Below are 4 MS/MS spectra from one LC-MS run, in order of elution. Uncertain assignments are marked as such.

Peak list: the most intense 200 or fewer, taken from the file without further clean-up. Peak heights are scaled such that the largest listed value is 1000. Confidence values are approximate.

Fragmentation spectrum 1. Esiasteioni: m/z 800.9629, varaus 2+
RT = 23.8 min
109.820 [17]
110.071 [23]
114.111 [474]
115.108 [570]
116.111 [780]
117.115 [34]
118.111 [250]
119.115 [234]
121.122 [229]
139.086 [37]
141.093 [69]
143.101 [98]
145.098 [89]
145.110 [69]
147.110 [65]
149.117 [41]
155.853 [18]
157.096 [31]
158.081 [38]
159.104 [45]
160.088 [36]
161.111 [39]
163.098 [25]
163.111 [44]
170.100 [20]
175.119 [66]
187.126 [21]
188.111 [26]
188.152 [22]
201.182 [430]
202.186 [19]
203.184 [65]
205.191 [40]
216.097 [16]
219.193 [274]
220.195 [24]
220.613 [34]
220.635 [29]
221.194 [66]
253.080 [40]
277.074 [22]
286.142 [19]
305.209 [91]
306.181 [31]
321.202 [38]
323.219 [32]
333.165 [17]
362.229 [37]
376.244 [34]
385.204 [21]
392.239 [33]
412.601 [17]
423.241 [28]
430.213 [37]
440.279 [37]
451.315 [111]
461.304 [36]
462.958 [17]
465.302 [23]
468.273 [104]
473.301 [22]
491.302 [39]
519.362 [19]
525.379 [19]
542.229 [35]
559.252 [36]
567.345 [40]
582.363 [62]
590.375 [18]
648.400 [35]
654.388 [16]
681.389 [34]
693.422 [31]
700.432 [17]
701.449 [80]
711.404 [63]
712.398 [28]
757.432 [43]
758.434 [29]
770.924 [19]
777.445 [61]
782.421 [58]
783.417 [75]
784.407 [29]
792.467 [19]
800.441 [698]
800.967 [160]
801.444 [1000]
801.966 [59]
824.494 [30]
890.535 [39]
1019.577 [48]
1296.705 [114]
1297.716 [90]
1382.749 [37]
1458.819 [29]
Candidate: TNK(itraq8)EIEMK(itraq8)
Est. probability: 0.80
Alternative assignments: something else, probability 0.20
Precursor neutral mass: 1599.911 Da
Assigned peaks: y1 = 451.315, y2 = 582.363, y3 = 711.404, y4 = 824.494, y6^2+ = 693.422, b2 = 216.097, b3 = 648.400, b4 = 777.445, b5 = 890.535, b6 = 1019.577, y5-H2O^2+ = 468.273, parent-NH3^2+ = 792.467, parent^2+ = 800.967, reporter ion = 114.111, reporter ion = 115.108, reporter ion = 116.111, reporter ion = 117.115, reporter ion = 118.111, reporter ion = 119.115, reporter ion = 121.122

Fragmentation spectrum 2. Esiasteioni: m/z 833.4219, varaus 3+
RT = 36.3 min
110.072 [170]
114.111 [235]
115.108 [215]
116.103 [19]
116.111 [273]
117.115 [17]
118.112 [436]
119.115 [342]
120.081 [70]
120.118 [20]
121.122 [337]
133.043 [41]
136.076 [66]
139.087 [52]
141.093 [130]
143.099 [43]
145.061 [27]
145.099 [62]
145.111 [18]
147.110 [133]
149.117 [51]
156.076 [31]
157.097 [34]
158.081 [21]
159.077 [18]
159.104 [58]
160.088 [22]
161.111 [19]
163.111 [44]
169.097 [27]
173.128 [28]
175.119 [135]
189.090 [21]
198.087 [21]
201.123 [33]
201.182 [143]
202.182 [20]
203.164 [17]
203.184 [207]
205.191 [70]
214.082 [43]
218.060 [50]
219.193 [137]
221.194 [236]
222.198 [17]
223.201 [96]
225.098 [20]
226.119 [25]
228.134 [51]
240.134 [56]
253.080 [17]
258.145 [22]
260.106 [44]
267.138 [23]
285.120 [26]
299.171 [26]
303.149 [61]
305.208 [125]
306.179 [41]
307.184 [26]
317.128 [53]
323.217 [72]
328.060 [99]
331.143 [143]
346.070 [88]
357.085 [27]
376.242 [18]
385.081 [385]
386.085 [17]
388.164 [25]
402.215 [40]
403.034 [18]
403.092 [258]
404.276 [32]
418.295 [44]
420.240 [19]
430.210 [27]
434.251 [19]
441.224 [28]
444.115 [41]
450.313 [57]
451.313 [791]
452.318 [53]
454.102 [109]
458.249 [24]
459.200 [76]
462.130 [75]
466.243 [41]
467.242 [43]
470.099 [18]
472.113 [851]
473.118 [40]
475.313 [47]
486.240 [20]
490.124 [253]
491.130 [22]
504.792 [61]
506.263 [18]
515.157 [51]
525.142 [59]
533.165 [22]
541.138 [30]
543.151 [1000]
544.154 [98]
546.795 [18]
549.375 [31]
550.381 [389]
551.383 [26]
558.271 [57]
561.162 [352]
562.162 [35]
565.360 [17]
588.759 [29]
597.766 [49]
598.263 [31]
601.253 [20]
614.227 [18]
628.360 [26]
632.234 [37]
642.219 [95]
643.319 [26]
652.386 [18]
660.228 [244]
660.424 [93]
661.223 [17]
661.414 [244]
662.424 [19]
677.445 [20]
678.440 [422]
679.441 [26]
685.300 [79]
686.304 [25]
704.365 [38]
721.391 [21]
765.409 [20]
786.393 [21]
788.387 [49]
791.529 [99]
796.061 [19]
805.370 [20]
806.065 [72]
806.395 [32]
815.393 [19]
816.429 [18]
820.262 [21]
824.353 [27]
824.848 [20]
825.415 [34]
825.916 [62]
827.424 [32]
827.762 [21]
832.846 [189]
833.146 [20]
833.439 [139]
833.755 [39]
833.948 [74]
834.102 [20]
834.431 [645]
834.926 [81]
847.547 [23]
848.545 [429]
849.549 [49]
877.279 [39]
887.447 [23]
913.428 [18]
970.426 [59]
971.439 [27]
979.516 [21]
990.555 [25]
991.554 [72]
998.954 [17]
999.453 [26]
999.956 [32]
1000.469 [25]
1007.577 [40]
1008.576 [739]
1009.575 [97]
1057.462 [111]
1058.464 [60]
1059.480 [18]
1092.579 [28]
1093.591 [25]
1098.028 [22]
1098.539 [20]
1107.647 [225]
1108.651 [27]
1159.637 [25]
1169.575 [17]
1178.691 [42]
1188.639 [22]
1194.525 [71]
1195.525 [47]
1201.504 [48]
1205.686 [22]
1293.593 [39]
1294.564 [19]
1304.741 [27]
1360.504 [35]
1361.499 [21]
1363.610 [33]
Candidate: ISGASEK(itraq8)DIVHSGLDYSMER
Est. probability: 0.65
Alternative assignments: something else, probability 0.35
Precursor neutral mass: 2497.244 Da
Assigned peaks: y1 = 175.119, y5 = 685.300, y8 = 970.426, y9 = 1057.462, y10 = 1194.525, y10^2+ = 597.766, y11 = 1293.593, b2 = 201.123, b3 = 258.145, b8 = 1092.579, b8^2+ = 546.795, b10 = 1304.741, y10-H2O^2+ = 588.759, b3-H2O = 240.134, b9-NH3 = 1188.639, a2 = 173.128, parent-H2O^3+ = 827.424, imm(H) = 110.072, imm(Y) = 136.076, reporter ion = 114.111, reporter ion = 115.108, reporter ion = 116.103, reporter ion = 116.111, reporter ion = 117.115, reporter ion = 118.112, reporter ion = 119.115, reporter ion = 120.118, reporter ion = 121.122, y10^2+ 13C = 598.263, y5 13C = 686.304, parent-H2O^3+ 13C = 827.762, y9 13C = 1058.464, b8 13C = 1093.591, y10 13C = 1195.525

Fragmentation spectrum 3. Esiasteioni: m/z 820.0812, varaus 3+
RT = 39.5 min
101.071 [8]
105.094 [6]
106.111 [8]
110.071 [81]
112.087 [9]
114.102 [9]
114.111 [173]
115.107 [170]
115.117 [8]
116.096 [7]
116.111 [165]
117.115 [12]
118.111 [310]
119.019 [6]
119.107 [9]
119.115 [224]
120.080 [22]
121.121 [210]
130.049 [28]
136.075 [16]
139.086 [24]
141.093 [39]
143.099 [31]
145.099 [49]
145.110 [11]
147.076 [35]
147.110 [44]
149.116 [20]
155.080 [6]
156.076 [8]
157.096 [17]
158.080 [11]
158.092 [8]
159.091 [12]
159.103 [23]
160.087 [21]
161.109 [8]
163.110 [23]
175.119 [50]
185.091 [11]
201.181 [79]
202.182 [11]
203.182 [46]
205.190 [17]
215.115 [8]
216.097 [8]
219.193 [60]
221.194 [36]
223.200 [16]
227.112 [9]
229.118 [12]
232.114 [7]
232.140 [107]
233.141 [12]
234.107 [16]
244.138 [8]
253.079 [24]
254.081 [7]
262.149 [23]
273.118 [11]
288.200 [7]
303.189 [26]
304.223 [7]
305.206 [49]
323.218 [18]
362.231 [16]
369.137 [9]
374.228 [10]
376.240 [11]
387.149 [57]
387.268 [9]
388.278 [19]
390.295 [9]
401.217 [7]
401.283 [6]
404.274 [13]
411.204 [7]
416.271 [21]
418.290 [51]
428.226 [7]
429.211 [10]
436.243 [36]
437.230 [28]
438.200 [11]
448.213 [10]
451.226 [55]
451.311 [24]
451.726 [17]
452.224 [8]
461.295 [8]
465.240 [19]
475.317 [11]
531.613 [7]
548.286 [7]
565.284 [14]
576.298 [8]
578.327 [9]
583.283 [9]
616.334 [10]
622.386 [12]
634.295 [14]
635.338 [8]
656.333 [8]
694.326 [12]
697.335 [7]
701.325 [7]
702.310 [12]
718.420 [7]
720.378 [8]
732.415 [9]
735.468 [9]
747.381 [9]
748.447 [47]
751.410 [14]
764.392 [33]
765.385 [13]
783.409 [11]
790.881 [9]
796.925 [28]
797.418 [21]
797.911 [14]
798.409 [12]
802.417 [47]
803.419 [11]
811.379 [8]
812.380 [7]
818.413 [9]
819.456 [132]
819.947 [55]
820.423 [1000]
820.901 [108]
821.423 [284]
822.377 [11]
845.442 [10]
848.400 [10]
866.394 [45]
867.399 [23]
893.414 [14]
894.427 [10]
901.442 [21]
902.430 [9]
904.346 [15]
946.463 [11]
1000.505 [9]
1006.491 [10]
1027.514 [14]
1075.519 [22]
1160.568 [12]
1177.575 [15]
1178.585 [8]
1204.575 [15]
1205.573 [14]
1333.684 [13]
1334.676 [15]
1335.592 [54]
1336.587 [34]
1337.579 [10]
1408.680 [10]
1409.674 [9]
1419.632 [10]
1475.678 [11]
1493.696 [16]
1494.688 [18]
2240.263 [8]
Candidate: (itraq8)-C(cam)LGEHVC(cam)K(itraq8)PPSFFGSQ
Est. probability: 0.99
Modified residues: an iTRAQ 8-plex tag on the N-terminus, carbamidomethylation on C1, carbamidomethylation on C7 and an iTRAQ 8-plex tag on K8; Calculated monoisotopic mass: 2457.2394 Da; Precursor neutral mass: 2457.222 Da; Residues the ladder does not order: P10-F12, F13-G14
Assigned peaks: y1 = 147.076, y2 = 234.107, y4 = 438.200, y8 = 866.394, b1 = 465.240, b2 = 578.327, b3 = 635.338, b4 = 764.392, b5 = 901.442, b5^2+ = 451.226, b6 = 1000.505, b7 = 1160.568, b8^2+ = 796.925, b9^2+ = 845.442, y1-NH3 = 130.049, y2-H2O = 216.097, y3-H2O = 273.118, y8-H2O = 848.400, imm(Q) = 101.071, imm(H) = 110.071, reporter ion = 114.102, reporter ion = 114.111, reporter ion = 115.107, reporter ion = 115.117, reporter ion = 116.111, reporter ion = 117.115, reporter ion = 118.111, reporter ion = 119.107, reporter ion = 119.115, reporter ion = 121.121, b5^2+ 13C = 451.726, b5^2+ 13C2 = 452.224, y8 13C = 867.399

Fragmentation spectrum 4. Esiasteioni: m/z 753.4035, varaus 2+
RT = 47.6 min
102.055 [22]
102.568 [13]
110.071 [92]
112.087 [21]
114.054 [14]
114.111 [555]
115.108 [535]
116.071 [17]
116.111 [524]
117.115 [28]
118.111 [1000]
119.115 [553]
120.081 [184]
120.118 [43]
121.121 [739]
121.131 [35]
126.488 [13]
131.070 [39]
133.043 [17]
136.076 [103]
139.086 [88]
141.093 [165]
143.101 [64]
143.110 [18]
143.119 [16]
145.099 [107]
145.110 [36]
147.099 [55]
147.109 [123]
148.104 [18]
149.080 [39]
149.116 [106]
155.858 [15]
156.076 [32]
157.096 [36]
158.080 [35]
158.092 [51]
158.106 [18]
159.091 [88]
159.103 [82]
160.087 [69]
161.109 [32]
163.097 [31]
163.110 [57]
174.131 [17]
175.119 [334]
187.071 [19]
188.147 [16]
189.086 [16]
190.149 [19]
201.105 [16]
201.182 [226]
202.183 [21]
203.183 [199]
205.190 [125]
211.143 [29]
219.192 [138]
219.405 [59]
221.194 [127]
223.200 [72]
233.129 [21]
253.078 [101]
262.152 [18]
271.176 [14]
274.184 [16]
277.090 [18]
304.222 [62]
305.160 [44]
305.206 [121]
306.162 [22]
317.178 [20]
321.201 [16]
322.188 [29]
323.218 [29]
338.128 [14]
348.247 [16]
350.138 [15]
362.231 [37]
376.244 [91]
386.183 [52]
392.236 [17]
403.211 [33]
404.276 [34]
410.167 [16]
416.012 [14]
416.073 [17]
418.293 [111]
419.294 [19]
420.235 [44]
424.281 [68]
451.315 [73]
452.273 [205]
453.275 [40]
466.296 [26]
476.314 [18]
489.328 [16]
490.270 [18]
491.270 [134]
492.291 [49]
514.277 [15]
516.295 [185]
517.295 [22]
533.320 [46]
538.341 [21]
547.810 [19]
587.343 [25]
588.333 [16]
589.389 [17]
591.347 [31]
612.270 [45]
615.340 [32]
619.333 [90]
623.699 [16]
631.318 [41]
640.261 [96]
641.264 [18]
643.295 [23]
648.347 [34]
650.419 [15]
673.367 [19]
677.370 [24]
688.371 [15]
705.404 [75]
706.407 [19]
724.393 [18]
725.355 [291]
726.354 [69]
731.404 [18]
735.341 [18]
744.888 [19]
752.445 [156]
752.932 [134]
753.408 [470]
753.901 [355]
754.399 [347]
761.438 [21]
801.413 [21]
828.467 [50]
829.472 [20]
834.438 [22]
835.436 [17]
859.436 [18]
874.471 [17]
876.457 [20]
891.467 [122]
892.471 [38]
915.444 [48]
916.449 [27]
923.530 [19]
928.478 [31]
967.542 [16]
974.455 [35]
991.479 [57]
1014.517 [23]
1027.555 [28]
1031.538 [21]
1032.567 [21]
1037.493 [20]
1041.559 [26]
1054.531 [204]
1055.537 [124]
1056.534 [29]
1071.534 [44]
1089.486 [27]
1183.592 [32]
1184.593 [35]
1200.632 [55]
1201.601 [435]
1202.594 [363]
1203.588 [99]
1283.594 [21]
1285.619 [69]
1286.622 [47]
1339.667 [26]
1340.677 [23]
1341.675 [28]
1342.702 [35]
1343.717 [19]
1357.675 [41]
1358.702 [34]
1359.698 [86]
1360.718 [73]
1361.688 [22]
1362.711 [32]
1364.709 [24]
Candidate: (itraq8)-FYGENVGIFR
Est. probability: 0.99
Modified residues: an iTRAQ 8-plex tag on the N-terminus; Calculated monoisotopic mass: 1504.7981 Da; Organism: Penaeus vannamei; Precursor neutral mass: 1504.792 Da; Residues the ladder does not order: none
Assigned peaks: y1 = 175.119, y2 = 322.188, y4 = 492.291, y6 = 705.404, y7 = 834.438, y8 = 891.467, y9 = 1054.531, b1 = 452.273, b2 = 615.340, b4 = 801.413, b5 = 915.444, b6 = 1014.517, b7 = 1071.534, y1-NH3 = 158.092, y2-NH3 = 305.160, y6-NH3 = 688.371, y9-NH3 = 1037.493, a1 = 424.281, a2 = 587.343, parent-NH3^2+ = 744.888, parent^2+ = 753.408, imm(E) = 102.055, imm(R-NH3) = 112.087, imm(Y) = 136.076, reporter ion = 114.111, reporter ion = 115.108, reporter ion = 116.111, reporter ion = 117.115, reporter ion = 118.111, reporter ion = 119.115, reporter ion = 120.118, reporter ion = 121.121, y2-NH3 13C = 306.162, b1 13C = 453.275, y6 13C = 706.407, y7 13C = 835.436, y8 13C = 892.471, b5 13C = 916.449, y9 13C = 1055.537, y9 13C2 = 1056.534

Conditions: The biological material was derived from Penaeus vannamei. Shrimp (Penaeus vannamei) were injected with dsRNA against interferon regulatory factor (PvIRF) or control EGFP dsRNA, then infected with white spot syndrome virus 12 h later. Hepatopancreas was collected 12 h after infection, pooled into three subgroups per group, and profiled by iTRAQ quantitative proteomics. Recorded for this sample: material: hepatopancreas; treatment: white spot syndrome virus infection; time: 12 h post infection. The protein sample was treated with trypsin for digestion. Instrument of acquisition: Q Exactive HF.